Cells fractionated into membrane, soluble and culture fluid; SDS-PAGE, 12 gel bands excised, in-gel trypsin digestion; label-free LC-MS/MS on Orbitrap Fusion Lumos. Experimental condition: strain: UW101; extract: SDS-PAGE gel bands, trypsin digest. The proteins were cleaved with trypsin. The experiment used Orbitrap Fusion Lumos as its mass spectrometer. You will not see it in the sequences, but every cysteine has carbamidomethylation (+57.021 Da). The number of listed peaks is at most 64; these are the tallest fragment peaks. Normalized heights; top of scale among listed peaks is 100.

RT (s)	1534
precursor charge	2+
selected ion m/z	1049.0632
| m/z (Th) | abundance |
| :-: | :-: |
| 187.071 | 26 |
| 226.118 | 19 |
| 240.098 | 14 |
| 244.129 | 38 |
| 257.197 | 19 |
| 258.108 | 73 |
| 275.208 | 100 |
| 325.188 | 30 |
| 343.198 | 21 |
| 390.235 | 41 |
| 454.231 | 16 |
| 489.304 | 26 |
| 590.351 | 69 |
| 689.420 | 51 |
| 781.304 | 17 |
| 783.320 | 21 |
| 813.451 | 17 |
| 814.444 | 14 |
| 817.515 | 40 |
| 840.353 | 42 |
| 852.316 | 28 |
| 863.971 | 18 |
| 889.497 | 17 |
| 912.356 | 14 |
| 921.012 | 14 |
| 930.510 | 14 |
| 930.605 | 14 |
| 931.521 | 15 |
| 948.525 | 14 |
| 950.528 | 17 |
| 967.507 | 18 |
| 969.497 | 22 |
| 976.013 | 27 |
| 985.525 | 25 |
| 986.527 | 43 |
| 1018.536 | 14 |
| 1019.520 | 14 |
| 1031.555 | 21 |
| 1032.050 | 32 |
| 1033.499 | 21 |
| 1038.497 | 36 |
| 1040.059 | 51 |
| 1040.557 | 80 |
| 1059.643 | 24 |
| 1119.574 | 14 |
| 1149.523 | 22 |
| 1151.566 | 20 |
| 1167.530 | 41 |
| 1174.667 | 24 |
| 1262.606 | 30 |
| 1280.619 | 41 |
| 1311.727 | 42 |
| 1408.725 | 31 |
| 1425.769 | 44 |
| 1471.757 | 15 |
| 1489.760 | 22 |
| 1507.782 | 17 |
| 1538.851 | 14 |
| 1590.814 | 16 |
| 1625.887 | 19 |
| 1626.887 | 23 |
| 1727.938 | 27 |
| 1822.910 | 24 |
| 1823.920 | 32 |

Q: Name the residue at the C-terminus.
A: K, that is, lysine.

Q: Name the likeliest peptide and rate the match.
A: EGAITSLNHDEIKVTVDKK, 99%

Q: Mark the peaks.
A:
187.071  b2
240.098  b3-H2O
244.129  internal DK
257.197  y2-H2O
258.108  b3
275.208  y2
343.198  internal VDK
390.235  y3
454.231  b5-H2O
489.304  y4
590.351  y5
689.420  y6
813.451  y14^2
817.515  y7
863.971  y15^2
930.605  y8
976.013  b18^2
1040.059  p-H2O^2
1040.557  p-NH3^2
1059.643  y9
1149.523  b11-H2O
1167.530  b11
1174.667  y10
1262.606  b12-H2O
1280.619  b12
1311.727  y11
1425.769  y12
1489.760  b14-H2O
1507.782  b14
1538.851  y13
1590.814  b15-H2O
1625.887  y14
1626.887  y14 13C
1822.910  b17
1823.920  b17 13C

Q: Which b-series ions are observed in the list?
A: b2, b3, b11, b12, b14, b17 and b18.

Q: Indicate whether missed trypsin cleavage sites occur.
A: The missed-cleavage count is 2, with no cut after K13 and K18.

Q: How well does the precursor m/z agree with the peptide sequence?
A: The mass error is +0.2 ppm, as the calculated m/z is 1049.0630.